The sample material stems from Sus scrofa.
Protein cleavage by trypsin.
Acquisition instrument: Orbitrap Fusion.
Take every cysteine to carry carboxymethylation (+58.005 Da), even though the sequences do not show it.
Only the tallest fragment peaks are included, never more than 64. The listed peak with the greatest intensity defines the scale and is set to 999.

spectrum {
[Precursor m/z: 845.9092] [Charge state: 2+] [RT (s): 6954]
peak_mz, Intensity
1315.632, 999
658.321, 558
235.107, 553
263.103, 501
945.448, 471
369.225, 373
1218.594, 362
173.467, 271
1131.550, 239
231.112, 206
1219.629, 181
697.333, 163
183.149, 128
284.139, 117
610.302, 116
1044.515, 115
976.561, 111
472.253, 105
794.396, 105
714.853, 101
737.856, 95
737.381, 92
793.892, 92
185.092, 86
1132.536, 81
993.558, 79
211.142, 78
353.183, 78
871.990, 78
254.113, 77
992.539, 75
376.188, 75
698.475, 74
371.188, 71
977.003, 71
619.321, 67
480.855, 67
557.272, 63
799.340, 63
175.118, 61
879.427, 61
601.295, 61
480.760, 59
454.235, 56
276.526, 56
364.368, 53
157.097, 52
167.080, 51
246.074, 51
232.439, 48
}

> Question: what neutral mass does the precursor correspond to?
Neutral mass: 1689.804 Da; formula: (m/z − 1.00728) × 2.

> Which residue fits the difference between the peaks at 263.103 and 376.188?
A difference of 113.085 is observed; it matches leucine or isoleucine (L/I), residue mass 113.084.

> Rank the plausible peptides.
DFLPSSVTFSWNYK - almost certain

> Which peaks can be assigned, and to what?
1315.63 = y11; 658.32 = y11 2+; 235.11 = a2; 263.10 = b2; 945.45 = y7; 1218.59 = y10; 1131.55 = y9; 697.33 = y5; 183.15 = internal-LP-CO; 610.30 = y4; 1044.52 = y8; 185.09 = internal-PS; 211.14 = internal-LP; 376.19 = b3; 557.27 = y9-H2O 2+; 157.10 = internal-PS-CO

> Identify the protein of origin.
Ig mu chain C region (A0A8D0WBN2), residues 217 to 230 (shared; other genes: 26).

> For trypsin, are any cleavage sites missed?
Missed cleavages: none.

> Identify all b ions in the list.
b2 and b3.

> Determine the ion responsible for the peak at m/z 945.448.
Assignment for m/z 945.448: y7, i.e. the last 7 residues (TFSWNYK), charge 1+.